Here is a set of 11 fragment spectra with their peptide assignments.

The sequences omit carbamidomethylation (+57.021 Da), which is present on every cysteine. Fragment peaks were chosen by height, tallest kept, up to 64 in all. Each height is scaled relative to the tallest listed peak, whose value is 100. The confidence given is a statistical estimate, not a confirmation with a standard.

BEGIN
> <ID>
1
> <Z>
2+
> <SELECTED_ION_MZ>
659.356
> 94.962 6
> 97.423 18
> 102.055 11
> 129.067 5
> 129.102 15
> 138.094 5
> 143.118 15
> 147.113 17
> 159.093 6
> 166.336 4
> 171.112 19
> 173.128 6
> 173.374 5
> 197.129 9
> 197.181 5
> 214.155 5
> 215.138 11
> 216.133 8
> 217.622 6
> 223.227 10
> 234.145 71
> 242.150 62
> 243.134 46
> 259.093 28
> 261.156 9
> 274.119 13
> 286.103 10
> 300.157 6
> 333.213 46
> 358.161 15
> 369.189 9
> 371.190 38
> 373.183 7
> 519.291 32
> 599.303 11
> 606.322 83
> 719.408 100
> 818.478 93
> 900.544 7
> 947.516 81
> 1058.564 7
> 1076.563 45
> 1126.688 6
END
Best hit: AGLEEVISWVSK
Match confidence: 99%
Formula: C60H96N14O19 | Measured neutral mass: 1316.697 Da | Residues the ladder does not order: A1-G2
What each peak is: imm E = 102.055, b2 = 129.067, y1-H2O = 129.102, internal GL-CO = 143.118, y1 = 147.113, imm W = 159.093, internal GL = 171.112, a3 = 214.155, internal LE-CO = 215.138, y2-H2O = 216.133, y2 = 234.145, b3 = 242.150, internal LE = 243.134, internal EE = 259.093, internal SW = 274.119, internal GLE = 300.157, y3 = 333.213, internal EEV = 358.161, b4 = 371.190, y4 = 519.291, b6 = 599.303, y5 = 606.322, y6 = 719.408, y7 = 818.478, y8 = 947.516, y9-H2O = 1058.564, y9 = 1076.563

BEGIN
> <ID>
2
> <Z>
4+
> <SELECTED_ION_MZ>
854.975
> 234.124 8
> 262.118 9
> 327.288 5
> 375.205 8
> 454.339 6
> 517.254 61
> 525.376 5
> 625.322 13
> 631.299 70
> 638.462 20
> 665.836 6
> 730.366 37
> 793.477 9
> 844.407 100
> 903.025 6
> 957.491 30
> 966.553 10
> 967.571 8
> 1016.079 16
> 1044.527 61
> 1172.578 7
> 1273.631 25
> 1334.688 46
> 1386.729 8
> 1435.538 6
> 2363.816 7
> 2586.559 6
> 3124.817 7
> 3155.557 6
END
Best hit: KLLVAISEIKGVGYNFAQVLTQSLNVNPNMR
Match confidence: 90%
Formula: C153H254N42O44S | Measured neutral mass: 3415.871 Da | Residues the ladder does not order: K1-V4, S7-N15, F16-Q18, P28-R31
What each peak is: internal NF-CO = 234.124, internal NF = 262.118, b4 = 454.339, y4 = 517.254, b5 = 525.376, y5 = 631.299, b6 = 638.462, y6 = 730.366, b15(2+) = 793.477, y7 = 844.407, y8 = 957.491, b18(2+) = 966.553, b19(2+) = 1016.079, y9 = 1044.527, y10 = 1172.578, y11 = 1273.631, y12 = 1386.729

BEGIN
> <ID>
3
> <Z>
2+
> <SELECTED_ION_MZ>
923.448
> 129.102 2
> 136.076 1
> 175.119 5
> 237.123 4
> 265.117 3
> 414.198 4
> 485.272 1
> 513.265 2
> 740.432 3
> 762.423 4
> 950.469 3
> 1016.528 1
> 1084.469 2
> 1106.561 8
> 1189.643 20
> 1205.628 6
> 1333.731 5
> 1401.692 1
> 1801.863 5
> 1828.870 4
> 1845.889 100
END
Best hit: TYYNDGVRDFNVNLR
Match confidence: 90%
Formula: C81H120N24O26 | Measured neutral mass: 1844.881 Da | Residues the ladder does not order: T1-Y2, Y3-D5, G6-D9, F10-L14
What each peak is: imm Y = 136.076, y1 = 175.119, a2 = 237.123, b2 = 265.117, y6 = 762.423, y8-NH3 = 1016.528, b9 = 1084.469, y10 = 1189.643, y12-NH3 = 1401.692, p = 1845.889

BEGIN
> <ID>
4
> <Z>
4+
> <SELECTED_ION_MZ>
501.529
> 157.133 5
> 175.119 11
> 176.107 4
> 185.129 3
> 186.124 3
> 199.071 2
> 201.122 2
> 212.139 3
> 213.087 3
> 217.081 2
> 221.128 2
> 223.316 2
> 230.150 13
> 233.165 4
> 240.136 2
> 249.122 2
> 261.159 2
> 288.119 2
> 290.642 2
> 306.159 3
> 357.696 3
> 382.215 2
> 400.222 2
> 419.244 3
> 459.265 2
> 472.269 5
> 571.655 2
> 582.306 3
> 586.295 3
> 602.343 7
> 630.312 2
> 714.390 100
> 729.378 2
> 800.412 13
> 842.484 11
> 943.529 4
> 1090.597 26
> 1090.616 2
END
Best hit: VGKDLSEAIFTKPNNTIR
Match confidence: 90%
Formula: C88H147N25O28 | Measured neutral mass: 2002.087 Da | Residues the ladder does not order: V1-D4, L5-E7, P13-I17
What each peak is: internal AI-CO = 157.133, y1 = 175.119, internal AI = 185.129, y3-H2O(2+) = 186.124, internal SE-H2O = 199.071, internal LS = 201.122, internal TK-H2O = 212.139, internal SE = 217.081, internal FT-CO = 221.128, internal TK = 230.150, internal IF-CO = 233.165, internal FT = 249.122, internal IF = 261.159, internal SEA = 288.119, y6(2+) = 357.696, b4-H2O = 382.215, b4 = 400.222, y8(2+) = 472.269, y10(2+) = 602.343, y6 = 714.390, b7 = 729.378, b8 = 800.412, y7 = 842.484, y8 = 943.529, y9 = 1090.597

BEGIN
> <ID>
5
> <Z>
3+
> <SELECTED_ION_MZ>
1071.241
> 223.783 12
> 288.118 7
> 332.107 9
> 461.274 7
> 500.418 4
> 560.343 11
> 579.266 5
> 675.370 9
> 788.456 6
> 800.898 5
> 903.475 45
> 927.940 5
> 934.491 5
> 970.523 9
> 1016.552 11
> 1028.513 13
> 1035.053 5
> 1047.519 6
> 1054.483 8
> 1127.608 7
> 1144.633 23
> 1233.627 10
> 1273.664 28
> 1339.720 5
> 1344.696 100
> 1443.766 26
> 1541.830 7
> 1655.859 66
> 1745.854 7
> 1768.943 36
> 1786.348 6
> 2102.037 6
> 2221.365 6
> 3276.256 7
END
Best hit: KEALRNLLESGISEDLVAEQLDLDVNTVK
Match confidence: 90%
Formula: C138H235N37O50 | Measured neutral mass: 3210.701 Da | Residues the ladder does not order: K1-D15, N26-K29
What each peak is: internal SED = 332.107, y4 = 461.274, y5 = 560.343, y6 = 675.370, y7 = 788.456, y8 = 903.475, y9 = 1016.552, y10-NH3 = 1127.608, y10 = 1144.633, y11 = 1273.664, y12 = 1344.696, y13 = 1443.766, b15 = 1655.859, b16 = 1768.943

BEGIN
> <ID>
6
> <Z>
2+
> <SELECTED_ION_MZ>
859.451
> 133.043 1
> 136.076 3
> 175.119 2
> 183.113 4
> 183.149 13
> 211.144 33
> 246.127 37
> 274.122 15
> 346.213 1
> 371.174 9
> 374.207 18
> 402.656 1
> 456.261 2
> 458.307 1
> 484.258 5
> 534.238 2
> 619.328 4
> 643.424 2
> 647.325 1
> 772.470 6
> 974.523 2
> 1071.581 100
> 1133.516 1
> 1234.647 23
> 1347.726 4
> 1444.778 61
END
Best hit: CLPLYPSDEGKGIIR
Match confidence: 99%
Formula: C76H124N20O23S | Measured neutral mass: 1716.887 Da | Residues the ladder does not order: C1-L2, S7-D8, G10-K11, G12-I14
What each peak is: a1 = 133.043, imm Y = 136.076, y1 = 175.119, internal LP-CO = 183.149, internal LP = 211.144, a2 = 246.127, b2 = 274.122, b3 = 371.174, internal PLY = 374.207, a4 = 456.261, y4 = 458.307, b4 = 484.258, a5 = 619.328, y6 = 643.424, b5 = 647.325, y7 = 772.470, y9 = 974.523, y10 = 1071.581, y11 = 1234.647, y12 = 1347.726, y13 = 1444.778

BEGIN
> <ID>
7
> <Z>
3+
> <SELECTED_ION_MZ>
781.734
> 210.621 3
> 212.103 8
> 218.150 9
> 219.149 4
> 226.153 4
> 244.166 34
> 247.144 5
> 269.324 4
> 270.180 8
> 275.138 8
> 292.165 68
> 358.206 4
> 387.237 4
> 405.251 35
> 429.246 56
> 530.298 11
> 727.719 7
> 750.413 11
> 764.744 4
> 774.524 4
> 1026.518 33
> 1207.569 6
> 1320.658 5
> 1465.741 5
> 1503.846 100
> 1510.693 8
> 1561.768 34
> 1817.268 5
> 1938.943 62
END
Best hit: YKIGSESLSYDSDRLVTPNAK
Match confidence: 90%
Formula: C102H163N27O36 | Measured neutral mass: 2342.180 Da | Residues the ladder does not order: Y1-K2, G4-L8, S9-V16, P18-N19, A20-K21
What each peak is: internal PN = 212.103, y2 = 218.150, b2-NH3 = 275.138, b2 = 292.165, b3-H2O = 387.237, b3 = 405.251, y4 = 429.246, y5 = 530.298, y19(2+) = 1026.518, y13 = 1465.741, y18 = 1938.943

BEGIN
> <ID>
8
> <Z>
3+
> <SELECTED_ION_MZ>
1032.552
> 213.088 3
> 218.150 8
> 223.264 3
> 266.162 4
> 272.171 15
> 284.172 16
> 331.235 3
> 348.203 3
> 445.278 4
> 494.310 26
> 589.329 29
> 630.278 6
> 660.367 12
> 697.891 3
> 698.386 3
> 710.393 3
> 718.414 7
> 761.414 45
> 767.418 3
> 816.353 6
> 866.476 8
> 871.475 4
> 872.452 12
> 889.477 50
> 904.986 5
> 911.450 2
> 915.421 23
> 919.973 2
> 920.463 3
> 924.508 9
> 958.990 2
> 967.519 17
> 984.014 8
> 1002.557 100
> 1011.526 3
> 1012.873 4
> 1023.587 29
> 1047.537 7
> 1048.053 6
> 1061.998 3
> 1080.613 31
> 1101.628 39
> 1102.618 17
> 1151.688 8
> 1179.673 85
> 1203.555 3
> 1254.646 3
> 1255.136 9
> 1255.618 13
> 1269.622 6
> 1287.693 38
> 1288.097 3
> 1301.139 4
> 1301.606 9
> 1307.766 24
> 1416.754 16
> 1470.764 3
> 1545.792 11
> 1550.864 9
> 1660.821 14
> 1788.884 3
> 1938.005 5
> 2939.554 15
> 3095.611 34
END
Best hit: GVPDIERVTIVKQDEEWVIQTAGSNLAK
Match confidence: 99%
Formula: C136H223N37O45 | Measured neutral mass: 3094.634 Da | Residues the ladder does not order: G1-V2, P3-R7, G23-S24, A27-K28
What each peak is: internal PD = 213.088, y2 = 218.150, y3 = 331.235, y4 = 445.278, y6 = 589.329, y7 = 660.367, b13(2+) = 718.414, y8 = 761.414, b7 = 767.418, b8 = 866.476, y9-H2O = 871.475, y9-NH3 = 872.452, y9 = 889.477, b16(2+) = 904.986, y17(2+) = 958.990, b9 = 967.519, y10 = 1002.557, b18(2+) = 1047.537, b10 = 1080.613, y11 = 1101.628, b11 = 1179.673, y12 = 1287.693, b12 = 1307.766, y13 = 1416.754, y14 = 1545.792, b14 = 1550.864, y15 = 1660.821, y16 = 1788.884, y26 = 2939.554

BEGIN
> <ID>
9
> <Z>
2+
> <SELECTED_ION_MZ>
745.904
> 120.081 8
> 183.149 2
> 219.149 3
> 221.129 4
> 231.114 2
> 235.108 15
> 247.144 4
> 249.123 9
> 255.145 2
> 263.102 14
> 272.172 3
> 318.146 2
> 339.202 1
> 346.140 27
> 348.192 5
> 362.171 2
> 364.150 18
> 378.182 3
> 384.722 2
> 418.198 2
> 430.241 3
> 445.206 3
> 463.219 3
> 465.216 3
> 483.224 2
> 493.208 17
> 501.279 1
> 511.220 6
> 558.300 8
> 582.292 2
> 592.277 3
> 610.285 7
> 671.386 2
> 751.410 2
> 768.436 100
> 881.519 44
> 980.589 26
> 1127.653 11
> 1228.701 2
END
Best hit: DFTFVLPIGASAPR
Match confidence: 99%
Formula: C70H107N17O19 | Measured neutral mass: 1489.793 Da | Residues the ladder does not order: D1-F2, S11-A12, P13-R14
What each peak is: imm F = 120.081, internal FV-CO = 219.149, internal FT-CO = 221.129, internal FT-H2O = 231.114, a2 = 235.108, internal FV = 247.144, internal FT = 249.123, y2-NH3 = 255.145, b2 = 263.102, y2 = 272.172, internal PIGA = 339.202, b3-H2O = 346.140, internal TFV = 348.192, b3 = 364.150, y8(2+) = 384.722, y4 = 430.241, a4 = 483.224, b4-H2O = 493.208, y5 = 501.279, b4 = 511.220, y6 = 558.300, a5 = 582.292, b5-H2O = 592.277, b5 = 610.285, y7 = 671.386, y8-NH3 = 751.410, y8 = 768.436, y9 = 881.519, y10 = 980.589, y11 = 1127.653, y12 = 1228.701

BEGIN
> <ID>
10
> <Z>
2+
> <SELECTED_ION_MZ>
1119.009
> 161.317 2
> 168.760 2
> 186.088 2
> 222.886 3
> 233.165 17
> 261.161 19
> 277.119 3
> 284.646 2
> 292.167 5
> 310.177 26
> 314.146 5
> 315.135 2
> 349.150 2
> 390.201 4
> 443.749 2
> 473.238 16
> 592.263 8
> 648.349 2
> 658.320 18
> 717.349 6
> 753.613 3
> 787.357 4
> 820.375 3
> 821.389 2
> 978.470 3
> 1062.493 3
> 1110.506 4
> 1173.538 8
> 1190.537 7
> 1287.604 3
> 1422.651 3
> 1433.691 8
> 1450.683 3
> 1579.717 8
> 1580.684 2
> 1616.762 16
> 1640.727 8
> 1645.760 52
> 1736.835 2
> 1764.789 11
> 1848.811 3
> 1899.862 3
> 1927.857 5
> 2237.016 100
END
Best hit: LFESDPDNRVNYEGQYYK
Match confidence: 99%
Formula: C100H141N25O34 | Measured neutral mass: 2236.003 Da | Residues the ladder does not order: L1-F2, S4-D5, P6-D7, N8-V10, G14-Q15, Y17-K18
What each peak is: internal GQ = 186.088, a2 = 233.165, b2 = 261.161, internal FE = 277.119, y2-H2O = 292.167, y2 = 310.177, internal GQY = 349.150, b3 = 390.201, y3 = 473.238, b5 = 592.263, y5 = 658.320, y11(2+) = 717.349, y6 = 787.357, p-NH3(2+) = 1110.506, b10 = 1173.538, b11 = 1287.604, y11 = 1433.691, b12 = 1450.683, b13 = 1579.717, y13 = 1645.760, b15 = 1764.789, a16 = 1899.862, b16 = 1927.857, p = 2237.016

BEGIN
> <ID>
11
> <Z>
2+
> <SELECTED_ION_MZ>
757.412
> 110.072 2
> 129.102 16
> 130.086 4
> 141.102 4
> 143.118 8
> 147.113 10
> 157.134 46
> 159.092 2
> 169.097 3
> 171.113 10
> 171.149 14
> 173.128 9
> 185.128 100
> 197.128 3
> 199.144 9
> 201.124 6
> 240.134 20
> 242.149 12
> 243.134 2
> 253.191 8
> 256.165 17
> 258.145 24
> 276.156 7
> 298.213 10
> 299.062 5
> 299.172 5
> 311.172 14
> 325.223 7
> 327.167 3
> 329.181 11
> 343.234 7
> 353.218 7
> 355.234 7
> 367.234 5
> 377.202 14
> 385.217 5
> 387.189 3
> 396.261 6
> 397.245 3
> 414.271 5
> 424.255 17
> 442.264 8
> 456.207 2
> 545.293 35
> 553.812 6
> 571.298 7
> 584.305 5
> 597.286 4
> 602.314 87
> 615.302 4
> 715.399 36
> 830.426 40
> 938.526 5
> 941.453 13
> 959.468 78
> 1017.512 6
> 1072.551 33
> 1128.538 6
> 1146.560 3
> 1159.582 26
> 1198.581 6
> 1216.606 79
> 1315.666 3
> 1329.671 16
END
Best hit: LALGSIEDIGPATEK
Match confidence: 99%
Formula: C66H112N16O24 | Measured neutral mass: 1512.809 Da | Residues the ladder does not order: L1-A2, P11-A12
What each peak is: y1-H2O = 129.102, y1-NH3 = 130.086, internal PA-CO = 141.102, internal LG-CO = 143.118, y1 = 147.113, a2 = 157.134, internal PA = 169.097, internal LG = 171.113, internal SI-CO = 173.128, b2 = 185.128, internal SI = 201.124, internal ALG = 242.149, internal IE = 243.134, y2-H2O = 258.145, y2 = 276.156, b3 = 298.213, internal GPAT = 327.167, internal ALGS = 329.181, b4 = 355.234, y3 = 377.202, internal GSIE = 387.189, a5 = 414.271, b5-H2O = 424.255, b5 = 442.264, y5 = 545.293, y6-H2O = 584.305, y6 = 602.314, y7 = 715.399, y8 = 830.426, y9-H2O = 941.453, y9 = 959.468, y10 = 1072.551, y11 = 1159.582, y12 = 1216.606

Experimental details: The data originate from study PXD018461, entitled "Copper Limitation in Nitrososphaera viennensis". organism=Nitrososphaera viennensis EN76. The proteins had been digested by trypsin. The peptides were measured on Q Exactive Plus. Fragment m/z values are singly charged equivalents where a charge could be assigned, and as recorded otherwise.